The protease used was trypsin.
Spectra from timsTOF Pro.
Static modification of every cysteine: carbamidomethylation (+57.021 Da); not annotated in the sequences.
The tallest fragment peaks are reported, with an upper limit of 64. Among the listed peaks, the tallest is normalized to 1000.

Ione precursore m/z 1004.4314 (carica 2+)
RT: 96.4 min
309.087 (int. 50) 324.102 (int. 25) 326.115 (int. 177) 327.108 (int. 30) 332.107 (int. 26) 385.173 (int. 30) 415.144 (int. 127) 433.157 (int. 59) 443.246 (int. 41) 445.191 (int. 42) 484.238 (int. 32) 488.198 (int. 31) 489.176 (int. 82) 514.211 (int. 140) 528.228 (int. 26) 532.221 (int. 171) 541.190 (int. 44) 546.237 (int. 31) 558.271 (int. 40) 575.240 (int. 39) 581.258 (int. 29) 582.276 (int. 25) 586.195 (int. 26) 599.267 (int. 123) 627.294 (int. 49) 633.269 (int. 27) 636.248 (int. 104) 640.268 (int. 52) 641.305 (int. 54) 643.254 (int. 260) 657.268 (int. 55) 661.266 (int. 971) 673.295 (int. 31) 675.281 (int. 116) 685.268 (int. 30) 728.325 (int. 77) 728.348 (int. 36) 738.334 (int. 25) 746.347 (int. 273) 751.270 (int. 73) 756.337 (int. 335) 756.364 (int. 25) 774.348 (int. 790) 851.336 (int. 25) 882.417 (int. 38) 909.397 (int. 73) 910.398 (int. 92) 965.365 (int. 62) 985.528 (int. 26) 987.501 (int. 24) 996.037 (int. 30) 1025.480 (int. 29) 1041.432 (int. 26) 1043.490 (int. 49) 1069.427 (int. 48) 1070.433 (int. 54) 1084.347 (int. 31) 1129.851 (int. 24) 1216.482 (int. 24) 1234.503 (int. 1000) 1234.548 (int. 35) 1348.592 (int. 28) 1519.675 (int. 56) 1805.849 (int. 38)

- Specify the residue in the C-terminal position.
  Phenylalanine, symbol F.

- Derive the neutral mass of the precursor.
  It is 2006.848 Da, since (m/z − 1.00728) × 2 gives that value.

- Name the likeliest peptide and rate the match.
  DTDTVEIPTADVDFYCF
ID confidence: secure

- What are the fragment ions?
  int(YC) 324.102
y_2 326.115
b_3 332.107
int(PTAD) 385.173
b_4-H2O 415.144
b_4 433.157
int(TVEI) 443.246
int(DTVE) 445.191
int(PTADV) 484.238
y_3 489.176
b_5-H2O 514.211
b_5 532.221
int(DFYC) 586.195
int(PTADVD) 599.267
a_6 633.269
y_4 636.248
b_6-H2O 643.254
b_6 661.266
y_5 751.270
b_7-H2O 756.337
b_7 774.348
y_7 965.365
b_10-H2O 1025.480
b_10 1043.490
y_10-H2O 1216.482
y_10 1234.503
b_14 1519.675

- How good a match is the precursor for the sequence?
  Against the calculated m/z of 1004.4300, the error is +1.3 ppm.

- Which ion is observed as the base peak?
  m/z 1234.503 represents y_10, namely the last 10 residues (PTADVDFYCF), charge 1+.

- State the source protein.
  Otoraplin (OTOR, B5X5M3, Salmo salar), residues 119 to 135 (not unique: other genes encoding it, 1).